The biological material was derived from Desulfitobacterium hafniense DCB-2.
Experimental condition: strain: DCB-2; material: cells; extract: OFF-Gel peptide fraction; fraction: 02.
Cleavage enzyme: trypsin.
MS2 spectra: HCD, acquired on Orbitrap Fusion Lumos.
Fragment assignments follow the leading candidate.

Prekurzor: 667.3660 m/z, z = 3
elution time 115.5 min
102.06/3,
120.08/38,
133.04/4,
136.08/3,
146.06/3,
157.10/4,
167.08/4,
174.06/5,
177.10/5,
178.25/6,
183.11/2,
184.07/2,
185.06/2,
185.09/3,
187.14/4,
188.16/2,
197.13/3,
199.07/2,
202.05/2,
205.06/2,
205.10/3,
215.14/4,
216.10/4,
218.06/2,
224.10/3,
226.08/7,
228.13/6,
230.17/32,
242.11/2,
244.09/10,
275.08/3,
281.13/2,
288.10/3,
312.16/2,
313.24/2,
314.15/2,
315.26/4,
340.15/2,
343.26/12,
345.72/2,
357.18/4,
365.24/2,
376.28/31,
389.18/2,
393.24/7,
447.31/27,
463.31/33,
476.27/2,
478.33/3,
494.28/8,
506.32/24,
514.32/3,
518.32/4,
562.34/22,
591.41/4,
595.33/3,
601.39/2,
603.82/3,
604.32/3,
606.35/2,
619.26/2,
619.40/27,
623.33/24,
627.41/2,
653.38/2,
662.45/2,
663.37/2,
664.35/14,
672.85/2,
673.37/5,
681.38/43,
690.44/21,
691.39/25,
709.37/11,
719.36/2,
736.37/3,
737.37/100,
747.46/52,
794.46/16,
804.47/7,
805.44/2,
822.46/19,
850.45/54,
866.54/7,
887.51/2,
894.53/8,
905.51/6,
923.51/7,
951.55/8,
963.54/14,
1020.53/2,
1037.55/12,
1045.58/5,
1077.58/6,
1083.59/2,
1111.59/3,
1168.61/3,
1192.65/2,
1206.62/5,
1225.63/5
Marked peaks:
  376.28 y1
  463.31 y2
  681.38 y3
  794.46 y4
  923.51 y5
  1037.55 y6
  393.24 b1
  494.28 b2
  623.33 b3
  737.37 b4
  850.45 b5
  963.54 b6
  1077.58 b7
  1206.62 b8
  663.37 y3-H2O
  664.35 y3-NH3
  1020.53 y6-NH3
  476.27 b2-H2O
  719.36 b4-H2O
  365.24 a1
  595.33 a3
  709.37 a4
  822.46 a5
  216.10 internal-EN-CO
  226.08 internal-EN-H2O
  228.13 internal-NI
  244.09 internal-EN
  357.18 internal-ENI
  102.06 immonium E
  136.08 immonium Y
  230.17 cleaved tag
Best candidate: [TMT6plex]-YTENILNEIW[Dioxidation]SK[TMT6plex] (very likely)
Matched intensity: 53% | Bonds covered: 11 of 11 | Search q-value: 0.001 | Protein's organism: Desulfitobacterium hafniense | Residues whose order the peaks leave open: none